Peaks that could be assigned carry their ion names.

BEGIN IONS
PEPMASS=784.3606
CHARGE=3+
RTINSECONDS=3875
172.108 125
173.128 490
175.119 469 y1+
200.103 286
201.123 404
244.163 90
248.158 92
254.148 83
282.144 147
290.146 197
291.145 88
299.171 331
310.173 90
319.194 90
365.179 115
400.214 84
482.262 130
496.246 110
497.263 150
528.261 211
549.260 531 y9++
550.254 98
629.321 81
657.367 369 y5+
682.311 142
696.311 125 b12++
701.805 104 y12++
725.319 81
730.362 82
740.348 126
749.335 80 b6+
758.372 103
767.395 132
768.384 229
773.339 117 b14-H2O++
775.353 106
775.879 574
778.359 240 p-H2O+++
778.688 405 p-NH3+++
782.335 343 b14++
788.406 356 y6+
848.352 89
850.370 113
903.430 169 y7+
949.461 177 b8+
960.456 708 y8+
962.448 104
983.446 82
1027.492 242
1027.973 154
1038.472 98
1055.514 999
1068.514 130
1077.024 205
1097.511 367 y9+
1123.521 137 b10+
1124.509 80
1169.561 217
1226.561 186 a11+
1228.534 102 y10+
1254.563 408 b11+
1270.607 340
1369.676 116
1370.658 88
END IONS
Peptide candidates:
* MREANFTVSSMHGDMPQKER (0.90)
Modified residues: none
Chemical formula: C96H155N31O32S3
Share of listed intensity explained: 40%
Bond coverage: 9 of 19
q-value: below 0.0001
Precursor neutral mass: 2350.060 Da

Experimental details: Species listed for the study: Homo sapiens and Mus musculus. Protein cleavage by trypsin. What were the spectra measured on? Q Exactive.